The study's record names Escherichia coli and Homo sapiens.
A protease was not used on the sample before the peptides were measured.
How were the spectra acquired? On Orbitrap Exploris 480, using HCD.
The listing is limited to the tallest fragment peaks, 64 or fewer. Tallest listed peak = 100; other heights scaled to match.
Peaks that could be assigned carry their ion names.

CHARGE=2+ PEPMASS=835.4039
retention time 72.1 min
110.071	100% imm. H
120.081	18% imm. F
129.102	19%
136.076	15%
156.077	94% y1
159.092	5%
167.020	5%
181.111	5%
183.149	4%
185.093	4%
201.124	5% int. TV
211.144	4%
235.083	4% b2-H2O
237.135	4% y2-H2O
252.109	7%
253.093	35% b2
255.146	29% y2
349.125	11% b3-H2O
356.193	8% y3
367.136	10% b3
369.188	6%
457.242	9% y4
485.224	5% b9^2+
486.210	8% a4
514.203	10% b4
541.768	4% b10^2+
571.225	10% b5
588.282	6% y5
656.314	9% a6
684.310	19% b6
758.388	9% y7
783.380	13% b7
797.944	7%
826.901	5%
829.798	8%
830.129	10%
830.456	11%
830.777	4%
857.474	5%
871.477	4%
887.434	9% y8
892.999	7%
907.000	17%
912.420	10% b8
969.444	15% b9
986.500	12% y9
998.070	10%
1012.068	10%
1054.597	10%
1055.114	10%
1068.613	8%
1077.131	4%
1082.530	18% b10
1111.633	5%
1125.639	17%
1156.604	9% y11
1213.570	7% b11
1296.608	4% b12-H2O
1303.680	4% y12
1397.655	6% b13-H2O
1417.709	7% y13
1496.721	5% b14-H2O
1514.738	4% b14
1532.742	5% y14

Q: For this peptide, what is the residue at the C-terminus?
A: Histidine, H.

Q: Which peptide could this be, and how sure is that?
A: HDNFGIVEGLMTTVH (confidence 0.99)

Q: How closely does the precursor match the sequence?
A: Theory gives m/z 835.4038; the error is then +0.2 ppm.